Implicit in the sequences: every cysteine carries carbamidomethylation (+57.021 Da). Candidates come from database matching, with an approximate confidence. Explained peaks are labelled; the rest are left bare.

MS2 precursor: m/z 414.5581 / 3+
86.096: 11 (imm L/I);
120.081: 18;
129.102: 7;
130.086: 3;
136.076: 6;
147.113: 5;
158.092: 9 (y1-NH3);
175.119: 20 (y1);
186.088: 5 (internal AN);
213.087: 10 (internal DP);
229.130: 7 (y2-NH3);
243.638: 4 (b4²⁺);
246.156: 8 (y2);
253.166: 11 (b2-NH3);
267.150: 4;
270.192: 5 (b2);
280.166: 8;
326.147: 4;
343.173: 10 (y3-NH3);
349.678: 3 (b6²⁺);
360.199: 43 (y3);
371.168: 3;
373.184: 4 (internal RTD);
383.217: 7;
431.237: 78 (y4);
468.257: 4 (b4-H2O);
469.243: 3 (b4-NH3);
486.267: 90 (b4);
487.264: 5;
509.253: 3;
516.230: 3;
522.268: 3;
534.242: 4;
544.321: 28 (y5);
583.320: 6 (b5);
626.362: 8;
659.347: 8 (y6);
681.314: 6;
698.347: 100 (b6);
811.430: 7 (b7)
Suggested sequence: IRTDPDLANAR (99%)
PTMs: none; Precursor error: +0.1 ppm; Share of listed intensity explained: 83%; Bond coverage: 8 of 10; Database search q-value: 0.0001; Neutral mass: 1240.652 Da; Order not fixed by the main ion series: I1-R2, T3-D4

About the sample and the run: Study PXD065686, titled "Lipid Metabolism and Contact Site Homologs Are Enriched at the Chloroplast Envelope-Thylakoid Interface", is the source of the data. Species sampled: Lathyrus oleraceus. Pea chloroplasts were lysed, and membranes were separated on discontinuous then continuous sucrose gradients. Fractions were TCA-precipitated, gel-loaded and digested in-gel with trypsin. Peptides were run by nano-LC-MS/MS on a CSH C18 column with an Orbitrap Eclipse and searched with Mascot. Experimental condition: material: chloroplast membrane fraction; extract: sucrose gradient membrane fraction, in-gel tryptic digest. The proteins had been digested by trypsin. Measured on Orbitrap Eclipse.